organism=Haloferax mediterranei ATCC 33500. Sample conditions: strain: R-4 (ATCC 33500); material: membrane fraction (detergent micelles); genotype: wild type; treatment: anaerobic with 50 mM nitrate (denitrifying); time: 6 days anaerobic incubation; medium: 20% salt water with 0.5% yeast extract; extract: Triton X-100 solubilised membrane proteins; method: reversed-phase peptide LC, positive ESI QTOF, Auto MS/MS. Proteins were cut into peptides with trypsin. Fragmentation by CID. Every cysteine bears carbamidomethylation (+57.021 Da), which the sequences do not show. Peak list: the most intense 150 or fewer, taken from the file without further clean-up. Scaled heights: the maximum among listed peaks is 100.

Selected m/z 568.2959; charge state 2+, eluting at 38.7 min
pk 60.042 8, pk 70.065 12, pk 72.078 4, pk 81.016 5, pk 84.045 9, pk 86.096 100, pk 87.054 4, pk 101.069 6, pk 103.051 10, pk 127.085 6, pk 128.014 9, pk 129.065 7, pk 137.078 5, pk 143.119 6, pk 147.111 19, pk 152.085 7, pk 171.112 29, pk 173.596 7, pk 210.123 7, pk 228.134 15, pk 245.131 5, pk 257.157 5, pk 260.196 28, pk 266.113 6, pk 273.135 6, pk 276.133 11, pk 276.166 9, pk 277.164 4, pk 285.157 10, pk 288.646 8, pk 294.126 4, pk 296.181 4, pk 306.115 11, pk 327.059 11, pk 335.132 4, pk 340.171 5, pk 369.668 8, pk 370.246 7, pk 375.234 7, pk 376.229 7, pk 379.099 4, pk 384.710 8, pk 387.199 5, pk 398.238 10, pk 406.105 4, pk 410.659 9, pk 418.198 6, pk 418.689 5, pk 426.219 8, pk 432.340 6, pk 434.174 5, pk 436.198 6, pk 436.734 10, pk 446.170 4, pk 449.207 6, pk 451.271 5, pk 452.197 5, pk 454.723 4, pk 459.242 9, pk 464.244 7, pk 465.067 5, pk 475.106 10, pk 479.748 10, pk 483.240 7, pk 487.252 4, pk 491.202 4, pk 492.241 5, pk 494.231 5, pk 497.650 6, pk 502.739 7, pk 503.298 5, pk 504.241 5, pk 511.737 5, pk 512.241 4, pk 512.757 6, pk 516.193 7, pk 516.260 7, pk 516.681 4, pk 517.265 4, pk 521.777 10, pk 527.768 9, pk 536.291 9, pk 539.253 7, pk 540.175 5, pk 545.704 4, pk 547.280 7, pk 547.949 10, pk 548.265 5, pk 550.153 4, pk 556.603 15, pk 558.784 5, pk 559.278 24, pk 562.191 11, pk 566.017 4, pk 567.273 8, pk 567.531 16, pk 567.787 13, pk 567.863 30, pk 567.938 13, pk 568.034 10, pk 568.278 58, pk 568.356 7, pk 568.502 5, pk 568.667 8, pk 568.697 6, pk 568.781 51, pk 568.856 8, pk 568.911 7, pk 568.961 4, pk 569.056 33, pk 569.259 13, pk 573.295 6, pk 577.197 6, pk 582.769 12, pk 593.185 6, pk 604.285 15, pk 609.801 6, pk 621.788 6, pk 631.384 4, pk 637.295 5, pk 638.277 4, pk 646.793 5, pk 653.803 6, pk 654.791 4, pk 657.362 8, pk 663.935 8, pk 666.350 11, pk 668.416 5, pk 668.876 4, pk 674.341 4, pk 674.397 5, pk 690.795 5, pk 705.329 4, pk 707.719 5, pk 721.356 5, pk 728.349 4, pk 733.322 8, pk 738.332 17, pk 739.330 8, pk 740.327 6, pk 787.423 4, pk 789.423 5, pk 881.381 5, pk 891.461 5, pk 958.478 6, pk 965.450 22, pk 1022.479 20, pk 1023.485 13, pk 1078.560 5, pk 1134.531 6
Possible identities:
  LGGGLTM(+15.99)DDIK, probability 90%
Calculated mass: 1134.5591 Da
Bonds covered: 8 of 10
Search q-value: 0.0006
Protein's organism: Haloferax mediterranei
Neutral mass: 1134.577 Da
Peak identities:
86.096	imm. L/I
143.119	a2
147.111	y1
171.112	b2
210.123	b3-H2O
228.134	b3
260.196	y2
285.157	b4
369.668	y6^2
370.246	a5
398.238	b5
426.219	y7^2
454.723	y8^2
483.240	y9^2
502.739	y10-H2O^2
511.737	y10^2
512.241	y10^2+i
559.278	precursor-H2O^2
637.295	y5
738.332	y6
739.330	y6+i
740.327	y6+2i
958.478	y10-CH4SO
965.450	y9
1022.479	y10
1023.485	y10+i